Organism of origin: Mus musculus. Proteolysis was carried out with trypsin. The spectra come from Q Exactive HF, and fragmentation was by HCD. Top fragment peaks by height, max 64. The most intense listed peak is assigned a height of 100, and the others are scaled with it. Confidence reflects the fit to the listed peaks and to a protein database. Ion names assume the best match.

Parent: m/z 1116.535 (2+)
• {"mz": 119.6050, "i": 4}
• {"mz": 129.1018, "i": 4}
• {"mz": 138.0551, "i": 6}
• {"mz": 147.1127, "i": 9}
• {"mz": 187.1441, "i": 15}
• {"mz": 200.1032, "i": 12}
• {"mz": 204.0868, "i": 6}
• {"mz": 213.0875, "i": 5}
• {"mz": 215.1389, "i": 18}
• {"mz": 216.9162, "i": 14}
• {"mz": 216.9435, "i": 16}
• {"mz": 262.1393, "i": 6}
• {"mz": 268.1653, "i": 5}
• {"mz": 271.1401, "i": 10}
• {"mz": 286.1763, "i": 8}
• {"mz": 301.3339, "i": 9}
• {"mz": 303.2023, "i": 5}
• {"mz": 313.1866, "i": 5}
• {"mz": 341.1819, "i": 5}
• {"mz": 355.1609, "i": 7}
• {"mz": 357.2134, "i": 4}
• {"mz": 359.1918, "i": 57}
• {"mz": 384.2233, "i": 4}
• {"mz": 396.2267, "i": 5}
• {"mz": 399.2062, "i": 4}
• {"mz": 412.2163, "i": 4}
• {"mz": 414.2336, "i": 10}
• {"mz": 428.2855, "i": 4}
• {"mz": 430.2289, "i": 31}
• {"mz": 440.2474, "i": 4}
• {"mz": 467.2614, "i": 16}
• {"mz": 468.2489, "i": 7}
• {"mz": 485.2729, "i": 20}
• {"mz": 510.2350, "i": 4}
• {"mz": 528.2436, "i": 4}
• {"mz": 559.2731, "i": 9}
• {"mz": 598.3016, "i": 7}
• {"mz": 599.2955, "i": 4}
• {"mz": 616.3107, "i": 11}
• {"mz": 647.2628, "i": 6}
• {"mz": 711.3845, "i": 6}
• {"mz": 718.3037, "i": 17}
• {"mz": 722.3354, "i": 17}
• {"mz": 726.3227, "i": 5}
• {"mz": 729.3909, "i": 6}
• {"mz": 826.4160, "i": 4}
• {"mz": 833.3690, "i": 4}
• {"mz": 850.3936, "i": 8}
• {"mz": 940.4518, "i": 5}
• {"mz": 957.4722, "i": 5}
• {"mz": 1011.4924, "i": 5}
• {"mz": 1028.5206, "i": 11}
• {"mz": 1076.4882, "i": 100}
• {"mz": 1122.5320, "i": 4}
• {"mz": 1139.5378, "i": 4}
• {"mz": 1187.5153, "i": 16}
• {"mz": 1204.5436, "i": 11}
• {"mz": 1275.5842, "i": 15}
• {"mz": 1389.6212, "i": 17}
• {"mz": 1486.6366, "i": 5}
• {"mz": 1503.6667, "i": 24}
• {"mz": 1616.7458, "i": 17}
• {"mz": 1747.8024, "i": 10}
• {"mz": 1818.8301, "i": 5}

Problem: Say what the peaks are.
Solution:
147.1127 y1+ +K
262.1393 y2+ +D
359.1918 y3+ +P
430.2289 y4+ +A
559.2731 y5+ +E
722.3354 y6+ +Y
850.3936 y7+ +Q
1076.4882 y9+ +PE
1204.5436 y10+ +Q
1275.5842 y11+ +A
1389.6212 y12+ +N
1503.6667 y13+ +N
1616.7458 y14+ +L
1747.8024 y15+ +M
1818.8301 y16+ +A
215.1389 b2+ +TL
286.1763 b3+ +A
414.2336 b4+ +Q
485.2729 b5+ +A
616.3107 b6+ +M
729.3909 b7+ +L
957.4722 b9+ +NN
1028.5206 b10+ +A
129.1018 y1-H2O+
341.1819 y3-H2O+
412.2163 y4-H2O+
833.3690 y7-NH3+
1187.5153 y10-NH3+
1486.6366 y13-NH3+
268.1653 b3-H2O+
396.2267 b4-H2O+
467.2614 b5-H2O+
468.2489 b5-NH3+
598.3016 b6-H2O+
711.3845 b7-H2O+
826.4160 b8-NH3+
940.4518 b9-NH3+
1011.4924 b10-NH3+
187.1441 a2+
200.1032 internal AQ
213.0875 internal PD
271.1401 internal AQA
313.1866 internal LAQ
355.1609 internal QPE
384.2233 internal LAQA
647.2628 internal PEQYE
718.3037 internal PEQYEA

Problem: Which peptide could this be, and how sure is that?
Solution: TLAQAMLNNAQPEQYEAPDK (high)

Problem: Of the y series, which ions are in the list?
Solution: y1, y2, y3, y4, y5, y6, y7, y9, y10, y11, y12, y13, y14, y15 and y16.